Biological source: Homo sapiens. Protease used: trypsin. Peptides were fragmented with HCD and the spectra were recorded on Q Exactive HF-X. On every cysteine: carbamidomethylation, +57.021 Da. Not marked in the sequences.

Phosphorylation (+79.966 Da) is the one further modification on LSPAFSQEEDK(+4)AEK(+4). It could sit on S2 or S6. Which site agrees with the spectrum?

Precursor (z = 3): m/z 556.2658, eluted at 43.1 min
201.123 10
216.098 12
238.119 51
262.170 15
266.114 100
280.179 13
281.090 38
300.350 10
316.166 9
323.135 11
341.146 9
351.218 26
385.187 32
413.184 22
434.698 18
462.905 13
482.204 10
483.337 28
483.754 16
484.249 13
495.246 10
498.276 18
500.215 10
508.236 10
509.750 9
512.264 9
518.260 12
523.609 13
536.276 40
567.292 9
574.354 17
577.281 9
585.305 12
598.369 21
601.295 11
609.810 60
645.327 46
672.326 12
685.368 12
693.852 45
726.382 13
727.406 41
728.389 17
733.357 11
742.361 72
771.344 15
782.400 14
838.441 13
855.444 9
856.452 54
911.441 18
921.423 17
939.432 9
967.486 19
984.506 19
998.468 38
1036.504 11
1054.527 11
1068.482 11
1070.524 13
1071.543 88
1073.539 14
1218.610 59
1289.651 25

LS(ph)PAFSQEEDK(+4)AEK(+4), modified at S2. Placement on S2 fits y9^2 at 536.276, y12^2 at 693.852 and y9 at 1071.543; placement on S6 does not.

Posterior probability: 0.99
Assignments: 216.098: internal-SQ | 262.170: y2-H2O | 280.179: y2 | 281.090: b2 | 316.166: internal-PAF | 351.218: y3 | 462.905: y12^3 | 483.337: y4 | 483.754: y8-H2O^2 | 484.249: y8-NH3^2 | 498.276: b5-H3PO4 | 523.609: precursor-H3PO4^3 | 536.276: y9^2 | 585.305: b6-H3PO4 | 598.369: y5 | 601.295: y10-NH3^2 | 609.810: y10^2 | 645.327: y11^2 | 693.852: y12^2 | 727.406: y6 | 838.441: y7-H2O | 856.452: y7 | 967.486: y8-NH3 | 984.506: y8 | 1054.527: y9-NH3 | 1071.543: y9 | 1218.610: y10 | 1289.651: y11